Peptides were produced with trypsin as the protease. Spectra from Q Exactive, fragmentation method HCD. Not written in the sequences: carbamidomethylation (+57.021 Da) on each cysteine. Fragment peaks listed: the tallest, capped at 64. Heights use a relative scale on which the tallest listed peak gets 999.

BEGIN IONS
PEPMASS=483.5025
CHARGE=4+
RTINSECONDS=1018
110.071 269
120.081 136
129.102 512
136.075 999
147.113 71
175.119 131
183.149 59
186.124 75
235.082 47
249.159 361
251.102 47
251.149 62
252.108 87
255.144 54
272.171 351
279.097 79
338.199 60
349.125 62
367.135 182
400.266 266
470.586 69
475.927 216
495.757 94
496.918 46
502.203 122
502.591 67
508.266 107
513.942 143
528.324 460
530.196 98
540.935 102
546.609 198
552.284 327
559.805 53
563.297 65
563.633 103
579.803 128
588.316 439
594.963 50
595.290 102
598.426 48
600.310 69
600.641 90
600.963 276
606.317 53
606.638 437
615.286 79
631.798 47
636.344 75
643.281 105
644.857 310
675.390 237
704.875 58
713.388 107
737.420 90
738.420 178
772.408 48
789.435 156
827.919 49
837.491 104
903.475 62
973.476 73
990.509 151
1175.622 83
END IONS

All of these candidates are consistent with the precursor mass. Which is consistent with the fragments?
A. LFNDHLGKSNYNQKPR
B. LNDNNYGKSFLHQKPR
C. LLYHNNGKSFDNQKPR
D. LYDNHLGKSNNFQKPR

The answer is D, LYDNHLGKSNNFQKPR. A count of matched b and y ions gives 5 for A, 6 for B, 5 for C and 21 for D.

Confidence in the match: 0.99
Peak assignments: 175.119 [y1]; 272.171 [y2]; 400.266 [y3]; 528.324 [y4]; 675.390 [y5]; 338.199 [y5++]; 789.435 [y6]; 903.475 [y7]; 990.509 [y8]; 495.757 [y8++]; 559.805 [y9++]; 1175.622 [y10]; 588.316 [y10++]; 644.857 [y11++]; 713.388 [y12++]; 475.927 [y12+++]; 513.942 [y13+++]; 827.919 [y14++]; 552.284 [y14+++]; 606.638 [y15+++]; 643.281 [b5]; 255.144 [y2-NH3]; 772.408 [y6-NH3]; 973.476 [y8-NH3]; 579.803 [y10-NH3++]; 636.344 [y11-NH3++]; 704.875 [y12-NH3++]; 249.159 [a2]; 615.286 [a5]; 186.124 [int. GK]; 251.102 [int. YD-CO]; 251.149 [int. HL]; 252.108 [int. NH]; 279.097 [int. YD]; 367.135 [int. DNH]; 530.196 [int. YDNH]; 110.071 [immonium H]; 120.081 [immonium F]; 136.075 [immonium Y]